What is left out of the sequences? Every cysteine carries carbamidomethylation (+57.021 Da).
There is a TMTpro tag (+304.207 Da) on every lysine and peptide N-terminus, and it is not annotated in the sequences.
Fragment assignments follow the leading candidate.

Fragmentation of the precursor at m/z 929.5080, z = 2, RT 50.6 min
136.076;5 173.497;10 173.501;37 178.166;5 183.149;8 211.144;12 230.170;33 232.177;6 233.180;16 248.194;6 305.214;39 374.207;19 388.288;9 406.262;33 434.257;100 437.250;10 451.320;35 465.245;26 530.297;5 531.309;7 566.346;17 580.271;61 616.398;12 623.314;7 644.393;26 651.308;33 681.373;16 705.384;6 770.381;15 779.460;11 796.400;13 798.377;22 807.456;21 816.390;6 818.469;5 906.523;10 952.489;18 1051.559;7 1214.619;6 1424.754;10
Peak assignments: immonium Y (136.076), int. PL-CO (183.149), int. PL (211.144), intact tag (305.214), int. PLY (374.207), a1 (406.262), b1 (434.257), y1 (451.320), int. PLYVG (530.297), b2 (531.309), y2 (566.346), a3 (616.398), b3 (644.393), y3 (681.373), a4 (779.460), y4 (796.400), b4 (807.456), b5 (906.523), y6 (952.489), y7 (1051.559), y8 (1214.619), y10 (1424.754)
Possible sequences:
  EPLYVGVDDDK (0.99)
Mods: only the fixed ones; Calculated monoisotopic mass: 1857.0017 Da; Precursor mass error: -0.1 ppm; Explained intensity: 58%; Backbone bonds with an ion: 9 of 10; Neutral mass: 1857.001 Da

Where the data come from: The origin of the sample is Rattus norvegicus. Conditions of this sample: material: whole brain. Protein cleavage by trypsin. Recorded with HCD fragmentation (instrument: Orbitrap Fusion).